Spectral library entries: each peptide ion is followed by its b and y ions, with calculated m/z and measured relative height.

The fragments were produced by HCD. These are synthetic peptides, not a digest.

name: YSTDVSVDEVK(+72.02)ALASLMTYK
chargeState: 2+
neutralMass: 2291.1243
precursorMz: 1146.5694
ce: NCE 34
msms:
  147.1128: 28  # y(1)
  251.1026: 70  # b(2)
  310.1761: 39  # y(2)
  411.2238: 84  # y(3)
  467.1772: 75  # b(4)
  542.2643: 70  # y(4)
  566.2457: 16  # b(5)
  655.3484: 43  # y(5)
  742.3804: 94  # y(6)
  813.4175: 100  # y(7)
  926.5016: 73  # y(8)
  997.5387: 81  # y(9)
  1197.6548: 91  # y(10)
  1296.7231: 52  # y(11)
  1425.7657: 26  # y(12)
  1540.7927: 56  # y(13)
  1639.8611: 28  # y(14)
  1726.8932: 56  # y(15)
  1825.9615: 11  # y(16)

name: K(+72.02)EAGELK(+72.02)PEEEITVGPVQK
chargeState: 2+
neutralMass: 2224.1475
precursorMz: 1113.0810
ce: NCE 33
msms:
  330.1660: 42  # b(2)
  401.2031: 46  # b(3)
  458.2245: 19  # b(4)
  471.2926: 16  # y(4)
  528.3140: 100  # y(5)
  587.2672: 26  # b(5)
  627.3824: 19  # y(6)
  700.3512: 13  # b(6)
  728.4301: 32  # y(7)
  900.4673: 15  # b(7)
  1325.6947: 71  # y(12)

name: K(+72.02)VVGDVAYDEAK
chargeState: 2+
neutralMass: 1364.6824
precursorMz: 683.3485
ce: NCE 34
msms:
  147.1128: 34  # y(1)
  218.1499: 31  # y(2)
  300.1918: 100  # b(2)
  347.1925: 19  # y(3)
  399.2602: 32  # b(3)
  462.2195: 34  # y(4)
  571.3086: 10  # b(5)
  625.2828: 35  # y(5)
  696.3199: 34  # y(6)
  741.4141: 93  # b(7)
  795.3883: 29  # y(7)
  910.4153: 9  # y(8)
  967.4367: 52  # y(9)
  1066.5051: 76  # y(10)
  1165.5735: 8  # y(11)

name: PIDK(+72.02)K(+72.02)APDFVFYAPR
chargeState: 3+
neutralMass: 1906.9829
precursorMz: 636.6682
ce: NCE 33
msms:
  175.1190: 10  # y(1)
  211.1441: 5  # b(2)
  272.1717: 10  # y(2)
  326.1711: 3  # b(3)
  327.1739: 3  # y(5)^2+
  343.2088: 21  # y(3)
  363.7053: 9  # b(5)^2+
  399.2238: 4  # b(6)^2+
  506.2722: 45  # y(4)
  526.2871: 15  # b(4)
  556.2822: 2  # y(9)^2+
  653.3406: 100  # y(5)
  726.4033: 24  # b(5)
  752.4090: 23  # y(6)
  797.4404: 35  # b(6)
  899.4774: 15  # y(7)
  1009.5201: 19  # b(8)
  1014.5043: 7  # y(8)
  1111.5571: 15  # y(9)
  1156.5885: 8  # b(9)
  1182.5942: 1  # y(10)
  1255.6569: 3  # b(10)

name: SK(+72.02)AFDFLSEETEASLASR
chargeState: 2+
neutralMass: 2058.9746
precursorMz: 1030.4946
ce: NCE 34
msms:
  175.1190: 30  # y(1)
  262.1510: 8  # y(2)
  288.1554: 65  # b(2)
  333.1881: 12  # y(3)
  359.1925: 72  # b(3)
  446.2722: 7  # y(4)
  506.2609: 7  # b(4)
  533.3042: 13  # y(5)
  604.3413: 19  # y(6)
  621.2878: 4  # b(5)
  733.3839: 13  # y(7)
  834.4316: 23  # y(8)
  963.4742: 25  # y(9)
  1092.5167: 31  # y(10)
  1179.5488: 100  # y(11)
  1292.6328: 59  # y(12)
  1439.7013: 47  # y(13)
  1554.7281: 30  # y(14)
  1701.7966: 29  # y(15)
  1772.8337: 20  # y(16)

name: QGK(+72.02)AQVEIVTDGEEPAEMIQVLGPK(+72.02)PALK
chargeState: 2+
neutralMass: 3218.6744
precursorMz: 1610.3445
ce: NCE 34
msms:
  147.1128: 4  # y(1)
  260.1969: 9  # y(2)
  386.2034: 36  # b(3)
  428.2867: 100  # y(4)
  457.2405: 31  # b(4)
  585.2991: 13  # b(5)
  628.4028: 5  # y(5)
  684.3675: 14  # b(6)
  725.4556: 37  # y(6)
  782.4771: 97  # y(7)
  813.4101: 20  # b(7)
  895.5612: 54  # y(8)
  926.4942: 20  # b(8)
  994.6295: 22  # y(9)
  1025.5626: 7  # b(9)
  1122.6881: 19  # y(10)
  1235.7722: 13  # y(11)
  1366.8126: 11  # y(12)
  1663.9452: 25  # y(15)
  1792.9878: 7  # y(16)
  1979.0518: 6  # y(18)

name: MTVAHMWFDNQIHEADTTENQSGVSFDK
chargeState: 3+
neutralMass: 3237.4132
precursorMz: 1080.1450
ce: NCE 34
msms:
  147.1128: 37  # y(1)
  233.0954: 26  # b(2)
  262.1397: 44  # y(2)
  332.1638: 27  # b(3)
  403.2010: 17  # b(4)
  409.2082: 34  # y(3)
  434.2140: 12  # y(8)^2+
  496.2402: 100  # y(4)
  540.2599: 49  # b(5)
  595.3086: 27  # y(5)
  652.3301: 28  # y(6)
  671.3004: 46  # b(6)
  681.2919: 15  # b(11)^2+
  739.3621: 40  # y(7)
  857.3797: 26  # b(7)
  882.8872: 14  # y(16)^2+
  981.4636: 20  # y(9)
  1110.5062: 15  # y(10)
  1119.4750: 19  # b(9)
  1312.6016: 37  # y(12)
  1361.5765: 25  # b(11)
  1427.6285: 21  # y(13)
  1474.6606: 21  # b(12)
  1498.6656: 42  # y(14)
  1627.7083: 22  # y(15)

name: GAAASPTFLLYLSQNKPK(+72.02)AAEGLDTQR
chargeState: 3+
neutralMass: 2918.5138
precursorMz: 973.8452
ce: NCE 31
msms:
  129.0659: 27  # b(2)
  136.0737: 12  # immonium Y
  175.1190: 18  # y(1)
  200.1030: 95  # b(3)
  271.1401: 27  # b(4)
  303.1775: 2  # y(2)
  358.1721: 41  # b(5)
  404.2252: 24  # y(3)
  519.2521: 5  # y(4)
  556.2725: 7  # b(7)
  580.7990: 3  # y(10)^2+
  629.3253: 18  # y(11)^2+
  632.3362: 2  # y(5)
  689.3577: 12  # y(6)
  693.3728: 13  # y(12)^2+
  703.3409: 4  # b(8)
  814.4235: 11  # y(14)^2+
  818.4003: 18  # y(7)
  857.9396: 14  # y(15)^2+
  889.4374: 6  # y(8)
  914.4816: 25  # y(16)^2+
  929.5091: 7  # b(10)
  960.4745: 19  # y(9)
  996.0132: 30  # y(17)^2+
  1052.5553: 29  # y(18)^2+
  1109.0973: 39  # y(19)^2+
  1160.5906: 4  # y(10)
  1182.6316: 11  # y(20)^2+
  1205.6565: 3  # b(12)
  1233.1554: 4  # y(21)^2+
  1257.6433: 63  # y(11)
  1258.6552: 25  # b(24)^2+
  1281.6818: 100  # y(22)^2+
  1309.1791: 2  # b(25)^2+
  1325.1978: 43  # y(23)^2+
  1360.7163: 15  # y(24)^2+
  1385.7383: 3  # y(12)
  1420.7471: 4  # b(14)
  1499.7812: 11  # y(13)
  1714.8718: 6  # y(15)
  1827.9559: 5  # y(16)

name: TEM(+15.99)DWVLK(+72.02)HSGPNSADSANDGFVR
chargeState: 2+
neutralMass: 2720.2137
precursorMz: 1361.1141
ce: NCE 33
msms:
  175.1190: 27  # y(1)
  478.2773: 100  # y(4)
  493.1599: 15  # b(4)
  593.3042: 7  # y(5)
  679.2392: 17  # b(5)
  778.3076: 13  # b(6)
  778.3842: 9  # y(7)
  815.8638: 9  # y(16)^2+
  865.4163: 42  # y(8)
  915.9219: 10  # y(17)^2+
  972.4639: 12  # y(18)^2+
  1051.4803: 8  # y(10)
  1115.0378: 9  # y(20)^2+
  1138.5123: 8  # y(11)
  1349.6080: 22  # y(13)
  1406.6295: 29  # y(14)
  1493.6615: 58  # y(15)
  1630.7205: 56  # y(16)
  1830.8365: 12  # y(17)

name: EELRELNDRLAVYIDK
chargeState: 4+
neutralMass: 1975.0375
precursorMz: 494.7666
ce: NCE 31
msms:
  147.1128: 89  # y(1)
  188.1155: 2  # y(3)^2+
  259.0925: 6  # b(2)
  262.1397: 100  # y(2)
  264.6425: 1  # b(4)^2+
  269.6472: 11  # y(4)^2+
  329.1638: 1  # b(5)^2+
  372.1765: 7  # b(3)
  375.2238: 46  # y(3)
  447.2370: 2  # b(11)^3+
  480.2598: 9  # b(12)^3+
  489.2926: 18  # y(8)^2+
  528.2776: 2  # b(4)
  535.6300: 38  # y(13)^3+
  538.2871: 61  # y(4)
  546.8060: 22  # y(9)^2+
  573.3247: 69  # y(14)^3+
  603.8275: 91  # y(10)^2+
  616.3389: 20  # y(15)^3+
  637.3555: 13  # y(5)
  660.3695: 14  # y(11)^2+
  670.3519: 18  # b(11)^2+
  719.8860: 12  # b(12)^2+
  724.8908: 5  # y(12)^2+
  801.4177: 11  # b(13)^2+
  821.4767: 2  # y(7)
  884.4472: 1  # b(7)